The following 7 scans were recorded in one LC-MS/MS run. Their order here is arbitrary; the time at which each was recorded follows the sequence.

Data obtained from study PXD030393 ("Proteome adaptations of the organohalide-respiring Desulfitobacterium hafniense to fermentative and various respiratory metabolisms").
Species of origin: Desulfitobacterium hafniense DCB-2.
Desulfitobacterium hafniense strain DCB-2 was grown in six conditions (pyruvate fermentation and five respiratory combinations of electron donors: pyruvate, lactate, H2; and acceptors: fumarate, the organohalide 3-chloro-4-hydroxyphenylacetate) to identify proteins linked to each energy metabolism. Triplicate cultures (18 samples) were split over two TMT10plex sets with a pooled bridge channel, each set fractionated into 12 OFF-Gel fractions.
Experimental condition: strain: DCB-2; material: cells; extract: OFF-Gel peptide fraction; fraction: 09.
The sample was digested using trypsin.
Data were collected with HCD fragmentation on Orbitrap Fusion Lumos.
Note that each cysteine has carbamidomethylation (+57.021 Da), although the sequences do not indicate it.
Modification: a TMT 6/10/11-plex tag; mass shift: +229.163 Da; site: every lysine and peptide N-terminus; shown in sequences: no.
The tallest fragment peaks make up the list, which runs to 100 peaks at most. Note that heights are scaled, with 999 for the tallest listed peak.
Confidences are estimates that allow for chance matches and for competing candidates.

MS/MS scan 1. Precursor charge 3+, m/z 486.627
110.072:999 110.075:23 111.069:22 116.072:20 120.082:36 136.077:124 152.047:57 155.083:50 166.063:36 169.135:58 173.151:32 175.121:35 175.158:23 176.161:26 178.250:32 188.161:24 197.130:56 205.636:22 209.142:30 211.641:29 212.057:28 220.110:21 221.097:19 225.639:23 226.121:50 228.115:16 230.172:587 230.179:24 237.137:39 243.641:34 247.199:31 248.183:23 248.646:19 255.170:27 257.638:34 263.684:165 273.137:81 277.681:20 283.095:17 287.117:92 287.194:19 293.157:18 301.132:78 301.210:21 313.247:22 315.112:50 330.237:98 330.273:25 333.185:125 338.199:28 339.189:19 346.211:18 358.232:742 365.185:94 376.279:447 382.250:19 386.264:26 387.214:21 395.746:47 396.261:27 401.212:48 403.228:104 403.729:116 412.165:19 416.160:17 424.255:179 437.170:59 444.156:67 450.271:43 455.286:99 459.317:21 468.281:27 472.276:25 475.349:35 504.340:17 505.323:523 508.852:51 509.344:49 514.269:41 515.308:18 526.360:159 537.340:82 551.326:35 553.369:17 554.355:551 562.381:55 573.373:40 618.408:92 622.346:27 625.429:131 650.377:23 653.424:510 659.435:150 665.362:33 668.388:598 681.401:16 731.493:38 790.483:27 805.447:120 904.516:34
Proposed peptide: QPVVHYEK
Confidence: 99%
Not ruled out: n/a
Explained peaks:
110.072,immonium H
136.077,immonium Y
169.135,int(PV-CO)
197.130,int(PV)
209.142,int(VH-CO)
230.172,whole tag
237.137,int(VH)
273.137,int(HY-CO)
301.132,int(HY)
330.237,a1
358.232,b1
376.279,y1
395.746,b5++
403.228,y4++
455.286,b2
505.323,y2
526.360,a3
554.355,b3
625.429,a4
650.377,y3-H2O
653.424,b4
668.388,y3
790.483,b5
805.447,y4
904.516,y5
Recorded at 60.7 min

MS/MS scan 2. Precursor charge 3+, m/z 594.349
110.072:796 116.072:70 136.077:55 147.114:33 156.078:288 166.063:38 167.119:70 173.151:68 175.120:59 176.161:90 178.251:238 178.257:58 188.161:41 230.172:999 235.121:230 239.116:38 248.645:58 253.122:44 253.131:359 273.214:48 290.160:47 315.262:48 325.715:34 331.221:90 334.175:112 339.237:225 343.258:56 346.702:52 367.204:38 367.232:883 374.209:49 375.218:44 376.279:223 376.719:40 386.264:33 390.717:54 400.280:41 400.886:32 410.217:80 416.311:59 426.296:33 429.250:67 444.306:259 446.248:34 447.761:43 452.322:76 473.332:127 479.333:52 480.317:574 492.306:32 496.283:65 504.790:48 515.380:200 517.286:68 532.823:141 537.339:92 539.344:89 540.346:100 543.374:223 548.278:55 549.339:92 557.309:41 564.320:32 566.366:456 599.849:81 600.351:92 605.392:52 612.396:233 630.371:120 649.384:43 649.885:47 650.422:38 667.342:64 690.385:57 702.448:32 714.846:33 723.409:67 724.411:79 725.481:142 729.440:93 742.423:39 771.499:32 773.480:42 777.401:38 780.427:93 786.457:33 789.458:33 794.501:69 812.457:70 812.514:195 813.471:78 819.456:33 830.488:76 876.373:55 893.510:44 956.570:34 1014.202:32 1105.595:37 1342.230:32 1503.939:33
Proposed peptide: HQDGLLVVGCPK
Confidence: 99%
Not ruled out: n/a
Explained peaks:
110.072,immonium H
230.172,whole tag
334.175,b4++
339.237,a1
367.232,b1
376.279,y1
390.717,b5++
473.332,y2
549.339,y8-NH3++
667.342,b4
690.385,y4
780.427,b5
789.458,y5
893.510,b6
Recorded at 76.7 min

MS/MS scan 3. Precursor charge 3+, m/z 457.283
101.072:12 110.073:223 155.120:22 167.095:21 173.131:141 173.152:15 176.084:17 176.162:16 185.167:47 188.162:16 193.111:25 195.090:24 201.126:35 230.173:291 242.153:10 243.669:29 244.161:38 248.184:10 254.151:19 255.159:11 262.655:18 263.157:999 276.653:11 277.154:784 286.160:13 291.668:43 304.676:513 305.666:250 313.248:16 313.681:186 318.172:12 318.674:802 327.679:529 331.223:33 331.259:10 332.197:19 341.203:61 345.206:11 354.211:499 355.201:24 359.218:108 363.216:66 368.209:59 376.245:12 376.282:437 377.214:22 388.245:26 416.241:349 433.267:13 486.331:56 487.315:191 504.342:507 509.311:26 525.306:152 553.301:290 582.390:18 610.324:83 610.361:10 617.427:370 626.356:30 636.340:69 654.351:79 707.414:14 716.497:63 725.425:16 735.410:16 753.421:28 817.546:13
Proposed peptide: EGHTVIQK
Confidence: 99%
Not ruled out: n/a
Explained peaks:
101.072,immonium Q
110.073,immonium H
167.095,int(GH-CO)
173.131,int(TV-CO)
195.090,int(GH)
201.126,int(TV)
230.173,whole tag
242.153,int(IQ)
244.161,y2-NH3++
277.154,b3++
318.674,b4-H2O++
327.679,b4++
331.223,a1
359.218,b1
368.209,b5-H2O++
376.282,y1
377.214,b5++
388.245,a2
416.241,b2
486.331,y2-H2O
487.315,y2-NH3
504.342,y2
525.306,a3
553.301,b3
617.427,y3
626.356,a4
636.340,b4-H2O
654.351,b4
716.497,y4
725.425,a5
735.410,b5-H2O
753.421,b5
817.546,y5
Recorded at 55.2 min

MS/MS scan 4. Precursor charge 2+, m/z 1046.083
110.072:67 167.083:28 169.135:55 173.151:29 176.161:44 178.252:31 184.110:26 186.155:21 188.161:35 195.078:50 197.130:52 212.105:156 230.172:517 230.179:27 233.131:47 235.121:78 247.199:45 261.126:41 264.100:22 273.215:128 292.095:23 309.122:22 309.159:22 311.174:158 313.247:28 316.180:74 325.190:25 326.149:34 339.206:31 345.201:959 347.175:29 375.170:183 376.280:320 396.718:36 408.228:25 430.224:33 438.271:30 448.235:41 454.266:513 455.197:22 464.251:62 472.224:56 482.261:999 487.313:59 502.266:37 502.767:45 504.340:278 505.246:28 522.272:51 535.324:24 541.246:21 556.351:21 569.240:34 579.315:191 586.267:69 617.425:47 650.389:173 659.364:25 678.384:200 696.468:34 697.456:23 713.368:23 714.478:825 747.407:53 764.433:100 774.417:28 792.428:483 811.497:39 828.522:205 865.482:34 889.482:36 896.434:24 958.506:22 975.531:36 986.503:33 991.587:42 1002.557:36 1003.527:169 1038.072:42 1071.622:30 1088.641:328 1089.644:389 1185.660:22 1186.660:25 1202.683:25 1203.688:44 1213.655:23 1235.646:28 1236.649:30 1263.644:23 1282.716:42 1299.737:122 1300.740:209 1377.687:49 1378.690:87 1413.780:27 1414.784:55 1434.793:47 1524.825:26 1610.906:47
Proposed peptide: DHPVNPNPYNPLQK
Confidence: 99%
Not ruled out: n/a
Explained peaks:
110.072,immonium H
169.135,int(PV-CO)
184.110,int(NP-CO)
197.130,int(PV)
212.105,int(NP)
230.172,whole tag
233.131,int(PY-CO)
235.121,int(HP)
261.126,int(PY)
309.159,int(PNP)
311.174,int(PVN)
325.190,int(NPL)
326.149,int(NPN)
339.206,int(PLQ)
345.201,b1
375.170,int(NPY)
376.280,y1
408.228,int(PVNP)
448.235,int(HPVN)
454.266,a2
464.251,b2-H2O
472.224,int(PNPY)
482.261,b2
487.313,y2-NH3
502.266,b7++
502.767,b7++ isotope
504.340,y2
522.272,int(PVNPN)
579.315,b3
586.267,int(PNPYN)
617.425,y3
650.389,a4
678.384,b4
696.468,y4-H2O
697.456,y4-NH3
713.368,int(PYNPLQ)
714.478,y4
764.433,a5
774.417,b5-H2O
792.428,b5
811.497,y5-NH3
828.522,y5
865.482,y13-NH3++
889.482,b6
975.531,a7
986.503,b7-NH3
991.587,y6
1003.527,b7
1071.622,y7-NH3
1088.641,y7
1089.644,y7 isotope
1185.660,y8-NH3
1186.660,y8-NH3 isotope
1202.683,y8
1235.646,a9
1236.649,a9 isotope
1263.644,b9
1282.716,y9-NH3
1299.737,y9
1377.687,b10
1413.780,y10
Recorded at 74.7 min

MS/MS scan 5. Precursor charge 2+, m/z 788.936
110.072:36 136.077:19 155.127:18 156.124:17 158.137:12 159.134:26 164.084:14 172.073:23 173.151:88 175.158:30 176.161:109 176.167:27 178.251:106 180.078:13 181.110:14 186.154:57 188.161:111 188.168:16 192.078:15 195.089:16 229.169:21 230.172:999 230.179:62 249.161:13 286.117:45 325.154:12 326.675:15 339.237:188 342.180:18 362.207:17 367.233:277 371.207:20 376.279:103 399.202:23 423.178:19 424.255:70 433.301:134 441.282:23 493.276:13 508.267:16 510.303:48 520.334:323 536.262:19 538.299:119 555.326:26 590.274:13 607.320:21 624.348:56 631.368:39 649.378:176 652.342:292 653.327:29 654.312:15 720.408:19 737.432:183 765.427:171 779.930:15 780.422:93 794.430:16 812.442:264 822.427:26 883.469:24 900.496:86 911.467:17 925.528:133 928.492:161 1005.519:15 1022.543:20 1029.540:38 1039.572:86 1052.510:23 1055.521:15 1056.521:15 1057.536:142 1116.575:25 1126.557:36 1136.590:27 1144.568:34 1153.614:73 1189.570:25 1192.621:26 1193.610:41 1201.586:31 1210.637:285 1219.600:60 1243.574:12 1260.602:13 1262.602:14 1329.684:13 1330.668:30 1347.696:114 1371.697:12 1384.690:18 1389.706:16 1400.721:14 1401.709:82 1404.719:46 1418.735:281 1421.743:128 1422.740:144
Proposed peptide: HGNNLYESGK
Confidence: 99%
Not ruled out: n/a
Explained peaks:
110.072,immonium H
136.077,immonium Y
172.073,int(GN)
230.172,whole tag
286.117,int(GNN)
339.237,a1
342.180,int(NNL)
367.233,b1
376.279,y1
399.202,int(GNNL)
424.255,b2
433.301,y2
510.303,a3
520.334,y3
538.299,b3
624.348,a4
631.368,y4-H2O
649.378,y4
652.342,b4
737.432,a5
765.427,b5
779.930,parent-H2O++
780.422,parent-NH3++
794.430,y5-H2O
812.442,y5
900.496,a6
911.467,b6-NH3
925.528,y6
928.492,b6
1022.543,y7-NH3
1029.540,a7
1039.572,y7
1057.536,b7
1116.575,a8
1126.557,b8-H2O
1136.590,y8-NH3
1144.568,b8
1153.614,y8
1192.621,y9-H2O
1193.610,y9-NH3
1201.586,b9
1210.637,y9
Recorded at 53.1 min

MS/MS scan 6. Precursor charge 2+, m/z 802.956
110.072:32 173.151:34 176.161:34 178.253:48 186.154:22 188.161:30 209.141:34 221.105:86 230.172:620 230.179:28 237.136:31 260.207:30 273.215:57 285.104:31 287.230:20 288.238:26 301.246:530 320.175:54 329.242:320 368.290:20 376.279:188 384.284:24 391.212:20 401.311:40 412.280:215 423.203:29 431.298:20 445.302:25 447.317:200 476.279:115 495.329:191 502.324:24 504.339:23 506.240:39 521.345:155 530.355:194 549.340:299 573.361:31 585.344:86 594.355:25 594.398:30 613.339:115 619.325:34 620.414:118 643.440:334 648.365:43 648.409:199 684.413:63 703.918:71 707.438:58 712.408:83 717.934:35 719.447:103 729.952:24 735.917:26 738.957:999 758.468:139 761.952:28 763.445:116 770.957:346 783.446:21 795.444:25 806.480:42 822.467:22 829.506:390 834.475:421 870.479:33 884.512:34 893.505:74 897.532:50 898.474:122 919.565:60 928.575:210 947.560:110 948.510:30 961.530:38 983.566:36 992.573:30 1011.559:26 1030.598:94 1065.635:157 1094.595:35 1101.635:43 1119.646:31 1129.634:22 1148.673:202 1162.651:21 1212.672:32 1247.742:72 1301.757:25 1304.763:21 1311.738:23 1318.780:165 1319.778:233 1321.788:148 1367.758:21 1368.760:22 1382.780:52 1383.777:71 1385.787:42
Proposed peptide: VM(ox)HVADLM(ox)AK
Confidence: 99%
Not ruled out: n/a
Explained peaks:
110.072,immonium H
230.172,whole tag
301.246,a1
329.242,b1
376.279,y1
412.280,b2-CH4SO
423.203,int(HVAD)
447.317,y2
476.279,b2
530.355,y3-CH4SO
549.340,b3-CH4SO
585.344,a3
594.355,y3
613.339,b3
643.440,y4-CH4SO
648.409,b4-CH4SO
684.413,a4
707.438,y4
712.408,b4
719.447,b5-CH4SO
758.468,y5-CH4SO
770.957,parent-CH4SO++
783.446,b5
822.467,y5
829.506,y6-CH4SO
834.475,b6-CH4SO
870.479,a6
893.505,y6
898.474,b6
928.575,y7-CH4SO
947.560,b7-CH4SO
983.566,a7
992.573,y7
1011.559,b7
1065.635,y8-CH4SO
1094.595,b8-CH4SO
1129.634,y8
1212.672,y9-CH4SO
Recorded at 66.3 min

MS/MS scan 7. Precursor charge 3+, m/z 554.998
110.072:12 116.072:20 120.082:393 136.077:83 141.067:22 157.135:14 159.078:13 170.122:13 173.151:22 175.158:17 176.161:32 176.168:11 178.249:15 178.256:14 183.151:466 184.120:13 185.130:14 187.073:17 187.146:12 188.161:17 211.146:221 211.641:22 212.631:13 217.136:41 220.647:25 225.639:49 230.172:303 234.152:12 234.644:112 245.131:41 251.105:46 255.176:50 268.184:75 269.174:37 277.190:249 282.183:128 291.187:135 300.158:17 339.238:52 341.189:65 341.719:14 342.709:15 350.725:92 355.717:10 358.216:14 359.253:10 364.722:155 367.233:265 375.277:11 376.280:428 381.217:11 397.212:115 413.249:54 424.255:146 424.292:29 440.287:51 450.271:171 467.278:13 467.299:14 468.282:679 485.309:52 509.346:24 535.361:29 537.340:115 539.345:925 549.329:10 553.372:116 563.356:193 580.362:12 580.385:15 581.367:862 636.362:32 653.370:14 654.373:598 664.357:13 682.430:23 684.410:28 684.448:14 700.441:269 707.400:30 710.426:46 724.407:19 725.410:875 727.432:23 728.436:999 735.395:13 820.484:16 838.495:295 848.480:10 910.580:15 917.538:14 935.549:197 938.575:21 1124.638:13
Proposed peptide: HTLFPLADYK
Confidence: 99%
Not ruled out: n/a
Explained peaks:
110.072,immonium H
120.082,immonium F
136.077,immonium Y
157.135,int(LA-CO)
159.078,int(AD-CO)
183.151,int(PL-CO)
184.120,b1++
185.130,int(LA)
187.073,int(AD)
211.146,int(PL)
217.136,int(FP-CO)
225.639,b2-H2O++
230.172,whole tag
234.644,b2++
245.131,int(FP)
282.183,b3-H2O++
291.187,b3++
300.158,int(LAD)
339.238,a1
355.717,b4-H2O++
358.216,int(LFP)
359.253,y1-NH3
364.722,b4++
367.233,b1
376.280,y1
397.212,int(PLAD)
413.249,b5++
440.287,a2
450.271,b2-H2O
468.282,b2
539.345,y2
553.372,a3
563.356,b3-H2O
581.367,b3
636.362,y3-H2O
654.373,y3
700.441,a4
707.400,y4-H2O
710.426,b4-H2O
725.410,y4
728.436,b4
820.484,y5-H2O
838.495,y5
910.580,a6
917.538,y6-H2O
935.549,y6
938.575,b6
1124.638,b8
Recorded at 91.7 min